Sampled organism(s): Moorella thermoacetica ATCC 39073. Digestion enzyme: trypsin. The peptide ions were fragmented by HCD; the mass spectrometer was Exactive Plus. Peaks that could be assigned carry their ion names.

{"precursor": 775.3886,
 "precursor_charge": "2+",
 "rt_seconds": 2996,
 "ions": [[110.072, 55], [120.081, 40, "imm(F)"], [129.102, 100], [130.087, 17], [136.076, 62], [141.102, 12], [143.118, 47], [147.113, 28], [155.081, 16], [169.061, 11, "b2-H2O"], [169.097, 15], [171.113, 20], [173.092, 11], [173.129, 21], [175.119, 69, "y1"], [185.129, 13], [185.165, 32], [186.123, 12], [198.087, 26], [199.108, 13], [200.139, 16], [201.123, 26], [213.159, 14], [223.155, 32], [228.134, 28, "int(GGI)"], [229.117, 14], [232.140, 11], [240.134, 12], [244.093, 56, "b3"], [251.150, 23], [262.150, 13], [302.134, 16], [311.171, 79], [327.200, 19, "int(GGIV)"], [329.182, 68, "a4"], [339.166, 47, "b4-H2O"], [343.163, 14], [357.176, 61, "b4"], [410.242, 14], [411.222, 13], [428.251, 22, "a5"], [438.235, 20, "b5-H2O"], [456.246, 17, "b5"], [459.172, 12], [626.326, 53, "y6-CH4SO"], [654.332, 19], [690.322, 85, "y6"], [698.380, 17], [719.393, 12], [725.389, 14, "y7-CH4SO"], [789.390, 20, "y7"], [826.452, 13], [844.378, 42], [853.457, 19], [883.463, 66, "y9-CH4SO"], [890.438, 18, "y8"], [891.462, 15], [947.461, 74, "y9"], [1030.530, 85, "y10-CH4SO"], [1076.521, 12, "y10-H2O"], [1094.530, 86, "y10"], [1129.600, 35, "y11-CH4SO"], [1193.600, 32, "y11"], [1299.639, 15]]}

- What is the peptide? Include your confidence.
  EGGIVFGTVPEM[Oxidation]AAR
Match confidence: 0.99
Competing matches: n/a

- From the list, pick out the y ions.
  y1, y6, y7, y8, y9, y10 and y11.

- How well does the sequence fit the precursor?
  Theoretical m/z 775.3876; mass error +1.3 ppm.

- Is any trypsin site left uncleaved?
  Missed sites: 0.

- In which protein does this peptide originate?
  Dihydroorotate dehydrogenase (pyrD, Q2RGM0), residues 184 to 198 (shared; other genes: 1).